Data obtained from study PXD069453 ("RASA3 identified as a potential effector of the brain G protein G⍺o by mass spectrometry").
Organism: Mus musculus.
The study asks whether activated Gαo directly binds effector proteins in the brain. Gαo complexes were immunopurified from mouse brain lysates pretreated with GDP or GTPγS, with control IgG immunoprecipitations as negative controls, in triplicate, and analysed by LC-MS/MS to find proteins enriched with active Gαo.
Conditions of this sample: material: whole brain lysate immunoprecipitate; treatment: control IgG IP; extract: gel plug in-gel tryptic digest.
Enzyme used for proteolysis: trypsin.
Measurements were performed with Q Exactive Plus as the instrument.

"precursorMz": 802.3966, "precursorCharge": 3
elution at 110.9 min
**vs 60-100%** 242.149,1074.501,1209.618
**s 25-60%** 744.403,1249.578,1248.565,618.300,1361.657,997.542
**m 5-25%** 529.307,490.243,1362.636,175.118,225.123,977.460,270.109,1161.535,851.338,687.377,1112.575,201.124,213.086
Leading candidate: PDGYLEKLQISSPPFDQPMSR (0.99)
Formula: C107H165N27O34S | Calculated monoisotopic mass: 2404.1733 Da | Mass error: -2.2 ppm | Bonds covered: 10 of 20 | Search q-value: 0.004 | Species: Mus musculus | Observed mass: 2404.168 Da
Peak labels: {"y_1": 175.118, "b_2": 213.086, "b_3": 270.109, "y_4": 490.243, "y_5": 618.300, "y_8": 977.460, "y_9": 1074.501, "y_10": 1161.535, "y_11": 1248.565, "y_11 13C": 1249.578, "y_12": 1361.657}